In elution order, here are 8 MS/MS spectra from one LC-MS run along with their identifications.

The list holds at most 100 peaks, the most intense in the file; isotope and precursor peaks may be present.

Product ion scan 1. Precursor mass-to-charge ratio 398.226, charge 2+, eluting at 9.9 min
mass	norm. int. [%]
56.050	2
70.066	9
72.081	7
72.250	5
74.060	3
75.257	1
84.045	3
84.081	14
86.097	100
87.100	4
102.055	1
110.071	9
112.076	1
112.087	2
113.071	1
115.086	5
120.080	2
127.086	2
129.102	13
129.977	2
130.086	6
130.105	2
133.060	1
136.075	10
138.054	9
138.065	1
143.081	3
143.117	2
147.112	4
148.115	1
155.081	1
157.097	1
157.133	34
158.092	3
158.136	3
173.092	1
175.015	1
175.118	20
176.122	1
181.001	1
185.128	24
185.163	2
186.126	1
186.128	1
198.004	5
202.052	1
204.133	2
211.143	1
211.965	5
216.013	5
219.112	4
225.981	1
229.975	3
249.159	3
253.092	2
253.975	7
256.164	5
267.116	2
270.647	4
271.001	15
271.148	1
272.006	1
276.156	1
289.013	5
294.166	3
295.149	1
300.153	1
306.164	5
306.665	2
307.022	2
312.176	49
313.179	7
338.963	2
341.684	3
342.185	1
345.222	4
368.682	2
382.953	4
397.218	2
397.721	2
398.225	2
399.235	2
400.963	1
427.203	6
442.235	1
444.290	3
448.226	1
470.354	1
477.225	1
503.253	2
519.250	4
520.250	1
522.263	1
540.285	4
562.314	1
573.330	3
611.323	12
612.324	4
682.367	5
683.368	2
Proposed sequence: LAALDHR 99%
From protein: Uncharacterized protein (NITMOv2_1962, A0A0K2GBY4)
Precursor neutral mass: 794.437 Da
Peak annotations: 86.097 Imm-L/I; 87.100 Imm-L/I isotope; 110.071 Imm-H; 112.087 Imm-R-NH3; 115.086 AA-CO internal; 143.081 AA internal; 157.133 a2; 158.092 y1-NH3; 158.136 a2 isotope; 175.118 y1; 176.122 y1 isotope; 185.128 b2; 253.092 DH internal; 256.164 b3; 270.647 y4 2+; 271.148 y4 2+ isotope; 294.166 y2-H2O; 295.149 y2-NH3; 300.153 ALD internal; 306.164 y5 2+; 306.665 y5 2+ isotope; 312.176 y2; 313.179 y2 isotope; 341.684 y6 2+; 342.185 y6 2+ isotope; 398.225 parent 2+; 427.203 y3; 540.285 y4; 611.323 y5; 612.324 y5 isotope

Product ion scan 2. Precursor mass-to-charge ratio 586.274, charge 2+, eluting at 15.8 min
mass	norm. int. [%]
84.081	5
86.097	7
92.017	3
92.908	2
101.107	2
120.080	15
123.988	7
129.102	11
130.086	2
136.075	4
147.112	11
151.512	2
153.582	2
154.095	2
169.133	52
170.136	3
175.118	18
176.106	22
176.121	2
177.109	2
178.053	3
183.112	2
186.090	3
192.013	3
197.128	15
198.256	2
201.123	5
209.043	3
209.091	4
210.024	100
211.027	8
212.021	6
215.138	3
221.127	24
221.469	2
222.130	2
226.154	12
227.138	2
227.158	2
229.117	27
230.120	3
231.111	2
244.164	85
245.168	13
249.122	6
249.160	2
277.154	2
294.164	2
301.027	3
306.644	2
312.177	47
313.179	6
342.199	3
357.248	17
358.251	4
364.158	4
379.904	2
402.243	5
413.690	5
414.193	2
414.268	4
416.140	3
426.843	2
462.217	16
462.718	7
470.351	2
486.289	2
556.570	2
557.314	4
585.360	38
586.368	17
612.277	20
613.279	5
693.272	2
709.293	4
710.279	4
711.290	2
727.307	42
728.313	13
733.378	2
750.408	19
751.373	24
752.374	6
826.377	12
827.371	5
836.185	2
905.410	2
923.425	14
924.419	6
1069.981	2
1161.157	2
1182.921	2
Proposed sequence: FTPVN[Deamidated]GQDHR 99%
From protein: Putative 2,5-diketo-D-gluconic acid reductase (NITMOv2_2022, A0A0K2GC65)
Precursor neutral mass: 1170.533 Da
Peak annotations: 120.080 Imm-F; 175.118 y1; 176.121 y1 isotope; 221.127 a2; 222.130 a2 isotope; 231.111 b2-H2O; 249.122 b2; 294.164 y2-H2O; 306.644 y5 2+; 312.177 y2; 313.179 y2 isotope; 364.158 y6 2+; 413.690 y7 2+; 414.193 y7 2+ isotope; 416.140 N[Deamidated]GQD internal; 462.217 y8 2+; 462.718 y8 2+ isotope; 612.277 y5; 613.279 y5 isotope; 709.293 y6-H2O; 710.279 y6-NH3; 727.307 y6; 728.313 y6 isotope; 826.377 y7; 905.410 y8-H2O; 923.425 y8

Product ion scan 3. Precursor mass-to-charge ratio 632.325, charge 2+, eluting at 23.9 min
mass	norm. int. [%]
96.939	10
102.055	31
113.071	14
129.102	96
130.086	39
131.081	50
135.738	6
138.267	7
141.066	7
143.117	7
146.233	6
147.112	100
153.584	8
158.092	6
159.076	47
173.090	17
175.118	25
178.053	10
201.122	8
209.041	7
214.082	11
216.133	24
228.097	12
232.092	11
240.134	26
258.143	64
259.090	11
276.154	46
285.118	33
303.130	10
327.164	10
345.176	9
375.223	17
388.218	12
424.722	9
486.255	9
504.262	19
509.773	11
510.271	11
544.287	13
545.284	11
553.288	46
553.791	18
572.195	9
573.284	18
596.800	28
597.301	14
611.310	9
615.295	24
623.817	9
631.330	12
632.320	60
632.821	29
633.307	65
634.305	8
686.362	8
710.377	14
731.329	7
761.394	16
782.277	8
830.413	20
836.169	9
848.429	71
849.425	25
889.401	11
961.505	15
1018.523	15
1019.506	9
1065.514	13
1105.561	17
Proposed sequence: ASSGLSKEEVEK 99%
From protein: Chaperone protein DnaK (dnaK, A0A0K2GDF1)
Precursor neutral mass: 1262.635 Da
Termini: one end was not made by the enzyme
Peak annotations: 102.055 Imm-E; 129.102 y1-H2O; 130.086 y1-NH3; 131.081 a2; 141.066 b2-H2O; 147.112 y1; 159.076 b2; 201.122 LS internal; 214.082 SSG-H2O internal; 216.133 SK internal; 228.097 b3-H2O; 232.092 SSG internal; 258.143 y2-H2O; 259.090 EE internal; 276.154 y2; 285.118 b4-H2O; 303.130 b4; 327.164 SKE-H2O internal; 345.176 SKE internal; 375.223 y3; 424.722 y7 2+; 486.255 y4-H2O; 504.262 y4; 509.773 y9 2+; 510.271 y9 2+ isotope; 544.287 y10-H2O 2+; 553.288 y10 2+; 553.791 y10 2+ isotope; 596.800 y11 2+; 597.301 y11 2+ isotope; 615.295 y5-H2O; 623.817 parent-NH3 2+; 632.320 parent 2+; 632.821 parent 2+ isotope; 761.394 y6; 830.413 y7-H2O; 848.429 y7; 849.425 y7 isotope; 961.505 y8; 1018.523 y9; 1105.561 y10

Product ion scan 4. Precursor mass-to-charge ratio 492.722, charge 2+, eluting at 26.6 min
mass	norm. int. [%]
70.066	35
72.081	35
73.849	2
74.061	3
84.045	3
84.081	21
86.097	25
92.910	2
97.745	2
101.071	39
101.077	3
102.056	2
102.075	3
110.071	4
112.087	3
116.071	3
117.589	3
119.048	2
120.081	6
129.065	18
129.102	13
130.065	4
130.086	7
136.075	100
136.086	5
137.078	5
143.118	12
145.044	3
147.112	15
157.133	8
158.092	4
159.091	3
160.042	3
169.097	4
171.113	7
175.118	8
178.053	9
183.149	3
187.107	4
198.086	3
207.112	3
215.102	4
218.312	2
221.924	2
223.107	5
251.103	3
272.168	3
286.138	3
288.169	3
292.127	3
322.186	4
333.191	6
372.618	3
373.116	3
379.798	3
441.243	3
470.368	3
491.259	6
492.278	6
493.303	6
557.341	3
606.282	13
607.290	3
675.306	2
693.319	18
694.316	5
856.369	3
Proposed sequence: GAYSN[Deamidated]GTWK 95%
From protein: Putative nitrite oxidoreductase, membrane subunit (NITMOv2_0740, A0A0K2G877)
Precursor neutral mass: 983.429 Da
Peak annotations: 74.061 Imm-T; 84.081 Imm-K-NH3; 101.071 a2; 102.075 a2 isotope; 129.065 b2; 129.102 y1-H2O; 130.086 y1-NH3; 136.075 Imm-Y; 137.078 Imm-Y isotope; 147.112 y1; 159.091 Imm-W; 223.107 YS-CO internal; 251.103 YS internal; 292.127 b3; 333.191 y2; 606.282 y5; 607.290 y5 isotope; 675.306 y6-H2O; 693.319 y6; 694.316 y6 isotope; 856.369 y7

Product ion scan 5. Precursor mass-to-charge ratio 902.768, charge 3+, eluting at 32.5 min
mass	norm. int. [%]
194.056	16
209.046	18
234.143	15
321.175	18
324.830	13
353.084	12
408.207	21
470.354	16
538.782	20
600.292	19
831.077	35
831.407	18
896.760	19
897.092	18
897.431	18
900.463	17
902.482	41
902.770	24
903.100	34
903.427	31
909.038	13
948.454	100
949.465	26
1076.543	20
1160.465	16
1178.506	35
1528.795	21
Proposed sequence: ESPEGAAHQEAAPAAGGVKPSDAVASSSK 90%
From protein: Cytoskeleton protein RodZ-like C-terminal domain-containing protein (NITMOv2_3687, A0A0K2GGV8)
Precursor neutral mass: 2705.282 Da
Peak annotations: 234.143 y2; 321.175 y3; 408.207 y4; 538.782 y11 2+; 896.760 parent-H2O 3+; 897.092 parent-H2O 3+ isotope; 897.431 parent-H2O 3+ 2nd isotope; 900.463 y20 2+; 902.770 parent 3+; 903.100 parent 3+ isotope; 903.427 parent 3+ 2nd isotope; 948.454 y10; 949.465 y10 isotope; 1076.543 y11; 1178.506 b12; 1528.795 y17

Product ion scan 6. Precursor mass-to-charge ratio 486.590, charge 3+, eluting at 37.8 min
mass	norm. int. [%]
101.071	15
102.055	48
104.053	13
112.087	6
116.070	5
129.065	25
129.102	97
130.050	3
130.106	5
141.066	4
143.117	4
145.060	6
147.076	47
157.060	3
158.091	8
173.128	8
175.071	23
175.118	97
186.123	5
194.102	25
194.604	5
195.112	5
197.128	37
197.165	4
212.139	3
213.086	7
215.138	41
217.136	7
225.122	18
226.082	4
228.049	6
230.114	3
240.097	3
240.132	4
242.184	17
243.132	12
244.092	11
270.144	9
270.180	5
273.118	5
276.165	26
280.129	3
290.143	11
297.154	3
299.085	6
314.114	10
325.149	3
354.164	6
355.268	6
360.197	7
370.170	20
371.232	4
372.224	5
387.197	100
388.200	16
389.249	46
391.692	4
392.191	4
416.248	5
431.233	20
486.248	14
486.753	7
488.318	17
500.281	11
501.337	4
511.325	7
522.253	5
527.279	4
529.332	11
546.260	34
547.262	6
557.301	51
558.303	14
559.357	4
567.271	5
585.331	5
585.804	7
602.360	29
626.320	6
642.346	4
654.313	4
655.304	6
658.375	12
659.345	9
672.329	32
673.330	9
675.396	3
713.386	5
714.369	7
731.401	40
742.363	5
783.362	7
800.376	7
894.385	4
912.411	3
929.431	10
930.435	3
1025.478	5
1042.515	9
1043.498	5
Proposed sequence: SSLKIEQN[Deamidated]GLPDR 99%
From protein: Transcriptional regulator, MarR family (NITMOv2_3818, A0A0K2GGW6)
Precursor neutral mass: 1456.748 Da
Peak annotations: 101.071 Imm-Q; 102.055 Imm-E; 112.087 Imm-R-NH3; 147.076 a2; 157.060 b2-H2O; 158.091 y1-NH3; 175.071 b2; 175.118 y1; 194.102 y3 2+; 194.604 y3 2+ isotope; 213.086 PD internal; 215.138 IE-CO internal; 225.122 IE-H2O internal; 242.184 LK internal; 243.132 IE internal; 244.092 QN[Deamidated] internal; 270.144 b3-H2O; 273.118 y2-NH3; 290.143 y2; 355.268 LKI internal; 370.170 y3-NH3; 387.197 y3; 388.200 y3 isotope; 391.692 y7-H2O 2+; 392.191 y7-H2O 2+ isotope; 416.248 b4; 500.281 y4; 501.337 a5; 511.325 b5-H2O; 527.279 b10-H2O 2+; 529.332 b5; 557.301 y5; 558.303 y5 isotope; 585.804 y10 2+; 642.346 y11 2+; 654.313 y6-H2O; 655.304 y6-NH3; 658.375 b6; 672.329 y6; 673.330 y6 isotope; 783.362 y7-NH3; 912.411 y8-NH3; 929.431 y8; 930.435 y8 isotope; 1025.478 y9-NH3; 1042.515 y9

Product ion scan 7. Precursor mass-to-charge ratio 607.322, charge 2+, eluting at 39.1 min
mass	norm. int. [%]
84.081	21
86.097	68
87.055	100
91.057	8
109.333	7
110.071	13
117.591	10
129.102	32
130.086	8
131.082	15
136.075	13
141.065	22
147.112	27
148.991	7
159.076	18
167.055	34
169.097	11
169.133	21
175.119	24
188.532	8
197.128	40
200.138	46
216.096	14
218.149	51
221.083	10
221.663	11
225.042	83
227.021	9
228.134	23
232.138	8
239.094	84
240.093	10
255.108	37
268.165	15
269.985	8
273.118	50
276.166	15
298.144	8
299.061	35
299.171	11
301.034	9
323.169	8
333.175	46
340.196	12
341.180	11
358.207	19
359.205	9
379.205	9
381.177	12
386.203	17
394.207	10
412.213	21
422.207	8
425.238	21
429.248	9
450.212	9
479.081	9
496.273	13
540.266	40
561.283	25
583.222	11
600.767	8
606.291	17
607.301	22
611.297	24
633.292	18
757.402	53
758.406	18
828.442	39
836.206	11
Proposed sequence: GTNIAPVLDN[Deamidated]AK 99%
From protein: Methylenetetrahydrofolate reductase (metF, A0A0K2G846)
Precursor neutral mass: 1212.629 Da
Peak annotations: 84.081 Imm-K-NH3; 86.097 Imm-L/I; 87.055 Imm-N; 129.102 y1-H2O; 130.086 y1-NH3; 131.082 a2; 141.065 b2-H2O; 147.112 y1; 159.076 b2; 200.138 y2-H2O; 218.149 y2; 255.108 b3-H2O; 268.165 APV internal; 273.118 b3; 299.171 NIA internal; 333.175 y3; 358.207 a4; 379.205 y7 2+; 386.203 b4; 425.238 PVLD internal; 540.266 PVLDN[Deamidated] internal; 561.283 y5; 611.297 PVLDN[Deamidated]A internal; 757.402 y7; 758.406 y7 isotope; 828.442 y8

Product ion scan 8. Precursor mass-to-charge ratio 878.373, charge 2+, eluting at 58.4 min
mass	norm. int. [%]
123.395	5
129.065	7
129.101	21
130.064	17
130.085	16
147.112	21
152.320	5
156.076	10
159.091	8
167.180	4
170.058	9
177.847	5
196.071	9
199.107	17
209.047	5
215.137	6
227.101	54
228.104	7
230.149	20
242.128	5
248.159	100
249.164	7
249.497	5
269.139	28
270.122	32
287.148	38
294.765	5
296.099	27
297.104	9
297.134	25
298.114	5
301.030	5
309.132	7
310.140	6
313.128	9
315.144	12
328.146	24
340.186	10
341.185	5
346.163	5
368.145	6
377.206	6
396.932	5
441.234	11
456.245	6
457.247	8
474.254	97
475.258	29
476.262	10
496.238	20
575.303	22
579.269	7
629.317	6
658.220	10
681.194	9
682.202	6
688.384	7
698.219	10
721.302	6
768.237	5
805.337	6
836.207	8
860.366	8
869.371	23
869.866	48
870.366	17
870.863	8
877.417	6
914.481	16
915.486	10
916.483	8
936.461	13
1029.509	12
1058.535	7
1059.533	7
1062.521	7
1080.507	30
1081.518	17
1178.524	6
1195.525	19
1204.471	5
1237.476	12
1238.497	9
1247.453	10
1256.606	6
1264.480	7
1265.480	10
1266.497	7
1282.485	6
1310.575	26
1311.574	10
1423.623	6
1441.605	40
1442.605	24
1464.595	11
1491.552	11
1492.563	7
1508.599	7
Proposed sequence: QWMDDGSPELTPETK and a sodium ion in place of a proton (+21.982 Da), position not fixed by the fragments 90%
Precursor neutral mass: 1754.731 Da
Peak annotations: 129.101 y1-H2O; 130.085 y1-NH3; 147.112 y1; 159.091 Imm-W; 199.107 TP internal; 215.137 LT internal; 227.101 PE internal; 228.104 PE internal isotope; 230.149 y2-H2O; 248.159 y2; 249.164 y2 isotope; 287.148 a2; 297.134 b2-H2O; 298.114 b2-NH3; 310.140 TPE-H2O internal; 315.144 b2; 328.146 TPE internal; 340.186 PEL internal; 377.206 y3; 441.234 PELT internal; 456.245 y4-H2O; 474.254 y4; 475.258 y4 isotope; 476.262 y4 2nd isotope; 575.303 y5; 681.194 b5-NH3; 682.202 b5-NH3 isotope; 688.384 y6; 698.219 b5; 721.302 y13 2+; 805.337 y14-H2O 2+; 869.371 parent-H2O 2+; 869.866 parent-NH3 2+; 870.366 parent-NH3 2+ isotope; 870.863 parent-NH3 2+ 2nd isotope; 914.481 y8; 915.486 y8 isotope; 916.483 y8 2nd isotope; 1058.535 y10; 1059.533 y10 isotope; 1178.524 y11-NH3; 1195.525 y11; 1264.480 b11-H2O; 1265.480 b11-NH3; 1282.485 b11; 1310.575 y12; 1311.574 y12 isotope; 1423.623 y13-H2O; 1441.605 y13; 1442.605 y13 isotope; 1491.552 b13-NH3; 1492.563 b13-NH3 isotope; 1508.599 b13

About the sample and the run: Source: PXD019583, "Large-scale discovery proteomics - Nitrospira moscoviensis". organism=Nitrospira moscoviensis. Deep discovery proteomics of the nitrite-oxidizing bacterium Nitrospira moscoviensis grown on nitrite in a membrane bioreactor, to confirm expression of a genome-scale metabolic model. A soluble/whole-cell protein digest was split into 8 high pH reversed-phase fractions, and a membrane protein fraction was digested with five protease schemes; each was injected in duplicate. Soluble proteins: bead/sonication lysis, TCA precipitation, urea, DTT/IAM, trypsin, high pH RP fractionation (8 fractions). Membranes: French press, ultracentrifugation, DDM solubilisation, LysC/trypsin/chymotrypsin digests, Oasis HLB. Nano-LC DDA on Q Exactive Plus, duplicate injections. Sample conditions: run type: fraction series; strain: M-1; genome: NZ_CP011801.1; material: cells; medium: NOB mineral salts medium with nitrite; setting: membrane bioreactor, steady state; extract: soluble protein fraction, high pH reversed-phase fractionated; fraction: high pH fraction 2. Cleaved with trypsin.